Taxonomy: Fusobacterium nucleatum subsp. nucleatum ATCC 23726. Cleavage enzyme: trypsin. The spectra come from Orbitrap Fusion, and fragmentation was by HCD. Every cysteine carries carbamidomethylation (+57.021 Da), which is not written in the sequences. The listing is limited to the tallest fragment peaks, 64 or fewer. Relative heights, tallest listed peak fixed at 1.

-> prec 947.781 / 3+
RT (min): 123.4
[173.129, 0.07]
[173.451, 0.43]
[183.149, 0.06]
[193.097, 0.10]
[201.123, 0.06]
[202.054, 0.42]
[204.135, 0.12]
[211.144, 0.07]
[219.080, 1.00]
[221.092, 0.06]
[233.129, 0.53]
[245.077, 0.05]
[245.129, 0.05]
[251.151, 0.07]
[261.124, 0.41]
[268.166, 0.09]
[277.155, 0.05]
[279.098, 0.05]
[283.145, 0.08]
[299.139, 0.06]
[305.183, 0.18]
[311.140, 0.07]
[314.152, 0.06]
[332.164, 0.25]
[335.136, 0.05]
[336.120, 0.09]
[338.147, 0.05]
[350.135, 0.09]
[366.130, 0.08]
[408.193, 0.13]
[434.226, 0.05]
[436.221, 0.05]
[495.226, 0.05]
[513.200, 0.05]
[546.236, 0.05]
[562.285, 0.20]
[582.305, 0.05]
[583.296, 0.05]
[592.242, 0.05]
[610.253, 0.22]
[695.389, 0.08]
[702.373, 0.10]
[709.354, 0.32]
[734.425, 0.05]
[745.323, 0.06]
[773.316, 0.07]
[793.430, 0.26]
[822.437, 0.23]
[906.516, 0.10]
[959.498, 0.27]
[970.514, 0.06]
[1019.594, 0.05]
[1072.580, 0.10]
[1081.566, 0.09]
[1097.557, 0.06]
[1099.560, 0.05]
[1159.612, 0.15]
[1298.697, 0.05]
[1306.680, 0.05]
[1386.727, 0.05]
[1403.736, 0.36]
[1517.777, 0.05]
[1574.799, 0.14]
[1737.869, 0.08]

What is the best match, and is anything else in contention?
AM[+15.9949]LPYFSDYYGNPFSLHLFGAETGK - 99%

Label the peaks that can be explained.
204.135 is y2 | 305.183 is y3 | 434.226 is y4 | 562.285 is y6 | 709.354 is y7 | 822.437 is y8 | 959.498 is y9 | 1072.580 is y10 | 1159.612 is y11 | 1306.680 is y12 | 1403.736 is y13 | 702.373 is y13^2 | 1517.777 is y14 | 1574.799 is y15 | 1737.869 is y16 | 219.080 is b2 | 332.164 is b3 | 268.166 is b3-CH4SO | 314.152 is b3-H2O | 173.129 is internal SL-CO | 183.149 is internal LP-CO | 193.097 is internal YG-CO | 201.123 is internal SL | 211.144 is internal LP | 221.092 is internal YG | 233.129 is internal PY-CO | 245.129 is internal PF | 251.151 is internal LH | 261.124 is internal PY | 279.098 is internal DY | 283.145 is internal YF-CO | 311.140 is internal YF | 335.136 is internal YGN | 350.135 is internal FSD | 366.130 is internal SDY | 408.193 is internal PYF | 495.226 is internal PYFS | 513.200 is internal YFSD | 582.305 is internal PFSLH | 610.253 is internal PYFSD | 695.389 is internal PFSLHL | 773.316 is internal PYFSDY